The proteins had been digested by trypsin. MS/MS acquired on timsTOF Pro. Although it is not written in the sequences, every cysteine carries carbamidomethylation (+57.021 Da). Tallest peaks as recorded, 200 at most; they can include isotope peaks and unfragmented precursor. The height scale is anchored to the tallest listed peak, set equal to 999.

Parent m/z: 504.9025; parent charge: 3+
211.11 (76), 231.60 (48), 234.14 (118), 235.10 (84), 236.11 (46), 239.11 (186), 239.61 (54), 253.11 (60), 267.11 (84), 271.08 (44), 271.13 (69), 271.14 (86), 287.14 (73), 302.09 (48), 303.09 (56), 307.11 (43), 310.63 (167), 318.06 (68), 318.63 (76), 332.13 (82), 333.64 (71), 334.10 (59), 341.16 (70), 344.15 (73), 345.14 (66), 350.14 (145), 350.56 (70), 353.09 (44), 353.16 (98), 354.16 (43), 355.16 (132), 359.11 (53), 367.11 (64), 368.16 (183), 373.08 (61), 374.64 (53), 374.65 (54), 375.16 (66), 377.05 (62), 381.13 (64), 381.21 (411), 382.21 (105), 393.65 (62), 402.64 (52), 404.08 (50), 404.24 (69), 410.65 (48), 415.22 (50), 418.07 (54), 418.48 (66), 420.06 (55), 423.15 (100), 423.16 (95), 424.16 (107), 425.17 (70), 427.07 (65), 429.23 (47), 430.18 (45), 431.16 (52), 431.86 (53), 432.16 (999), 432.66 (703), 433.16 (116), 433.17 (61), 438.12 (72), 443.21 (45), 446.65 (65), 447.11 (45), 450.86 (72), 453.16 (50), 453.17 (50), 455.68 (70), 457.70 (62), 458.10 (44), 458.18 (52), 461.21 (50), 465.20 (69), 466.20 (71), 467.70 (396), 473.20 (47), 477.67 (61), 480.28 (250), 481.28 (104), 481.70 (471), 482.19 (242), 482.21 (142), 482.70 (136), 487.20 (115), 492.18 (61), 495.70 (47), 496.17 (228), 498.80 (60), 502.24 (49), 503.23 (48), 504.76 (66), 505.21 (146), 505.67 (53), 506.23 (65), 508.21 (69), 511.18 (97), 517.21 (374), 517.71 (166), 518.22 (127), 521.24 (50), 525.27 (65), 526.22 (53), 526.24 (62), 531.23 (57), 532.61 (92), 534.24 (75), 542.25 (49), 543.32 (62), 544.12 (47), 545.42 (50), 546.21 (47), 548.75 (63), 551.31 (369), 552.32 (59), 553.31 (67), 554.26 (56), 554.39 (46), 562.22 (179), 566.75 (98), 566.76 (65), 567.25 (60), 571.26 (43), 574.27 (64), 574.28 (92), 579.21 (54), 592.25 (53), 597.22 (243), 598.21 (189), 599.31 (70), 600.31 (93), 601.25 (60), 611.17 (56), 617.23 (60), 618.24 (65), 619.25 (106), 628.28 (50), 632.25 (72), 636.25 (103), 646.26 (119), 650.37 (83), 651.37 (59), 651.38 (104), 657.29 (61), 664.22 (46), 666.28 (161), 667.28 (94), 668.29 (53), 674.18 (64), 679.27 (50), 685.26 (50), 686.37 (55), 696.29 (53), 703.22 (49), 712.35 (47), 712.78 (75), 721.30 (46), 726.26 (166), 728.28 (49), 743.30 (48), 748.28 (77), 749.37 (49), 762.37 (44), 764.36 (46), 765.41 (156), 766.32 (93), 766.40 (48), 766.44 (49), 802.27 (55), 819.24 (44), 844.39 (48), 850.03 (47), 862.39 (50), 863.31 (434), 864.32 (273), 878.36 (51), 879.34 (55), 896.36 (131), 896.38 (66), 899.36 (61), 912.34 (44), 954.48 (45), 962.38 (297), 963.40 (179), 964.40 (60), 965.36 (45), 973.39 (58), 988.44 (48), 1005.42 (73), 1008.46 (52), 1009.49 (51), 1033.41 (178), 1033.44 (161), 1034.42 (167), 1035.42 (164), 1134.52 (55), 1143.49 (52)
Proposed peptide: HETHGGEDVAVFSK, high, 99%
Mods: none; Formula: C65H97N19O23; Calculated mass: 1511.7005 Da; Precursor mass error: -9.8 ppm; Matched intensity: 39%; Neutral mass: 1511.686 Da
Ions assigned: y(2) +SK 234.14; y(3) +F 381.21; y(4) +V 480.28; y(5) +A 551.31; y(6) +V 650.37; y(7) +D 765.41; b(2) +HE 267.11; b(3) +T 368.16; b(4)++ +H 253.11; b(5) +G 562.22; b(6) +G 619.25; b(7) +E 748.28; b(7)++ 374.65; b(8) +D 863.31; b(8)++ 432.16; b(9) +V 962.38; b(9)++ 481.70; b(10) +A 1033.44; b(10)++ 517.21; b(11)++ +V 566.76; b(3)-H2O 350.14; b(4)-H2O 487.20; b(6)-H2O 601.25; b(8)-H2O++ 423.16; b(10)-H2O++ 508.21; a(2) 239.11; a(10) 1005.42; int(GED) 302.09; int(THGG) 353.16; int(ETHG) 425.17; int(THGG) isotope 354.16; y(3) isotope 382.21; b(8)++ isotope 432.66; b(8)++ 2nd isotope 433.17; b(9)++ isotope 482.19; b(9)++ 2nd isotope 482.70; b(10)++ isotope 517.71; b(8) isotope 864.32